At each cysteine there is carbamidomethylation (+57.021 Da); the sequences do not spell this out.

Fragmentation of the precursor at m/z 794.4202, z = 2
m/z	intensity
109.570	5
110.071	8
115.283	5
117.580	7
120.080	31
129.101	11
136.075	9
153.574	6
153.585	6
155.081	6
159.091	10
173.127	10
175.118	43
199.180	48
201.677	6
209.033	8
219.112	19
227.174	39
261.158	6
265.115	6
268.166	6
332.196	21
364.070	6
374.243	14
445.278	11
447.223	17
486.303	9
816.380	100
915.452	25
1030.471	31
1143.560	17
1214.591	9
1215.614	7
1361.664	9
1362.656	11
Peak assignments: [(120.080, "F immonium"), (175.118, "y1"), (199.180, "a2"), (219.112, "int(FA)"), (227.174, "b2"), (261.158, "int(IF)"), (332.196, "int(IFA)"), (374.243, "b3"), (445.278, "b4"), (447.223, "int(FALD)"), (816.380, "y8"), (915.452, "y9"), (1030.471, "y10"), (1143.560, "y11"), (1214.591, "y12"), (1361.664, "y13")]
Possible peptides:
- LIFALDVPSAAEADR (99%)
Mods: none | Backbone bonds with an ion: 7 of 14 | Species: Nitrospira moscoviensis | Precursor neutral mass: 1586.826 Da

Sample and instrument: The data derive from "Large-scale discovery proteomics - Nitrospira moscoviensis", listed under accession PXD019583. Organism(s): Nitrospira moscoviensis. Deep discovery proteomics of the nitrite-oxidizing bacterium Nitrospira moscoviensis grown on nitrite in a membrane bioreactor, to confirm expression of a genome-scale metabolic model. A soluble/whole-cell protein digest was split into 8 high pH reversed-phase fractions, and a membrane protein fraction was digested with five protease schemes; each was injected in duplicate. Digestion enzyme: trypsin. Instrument used: Q Exactive.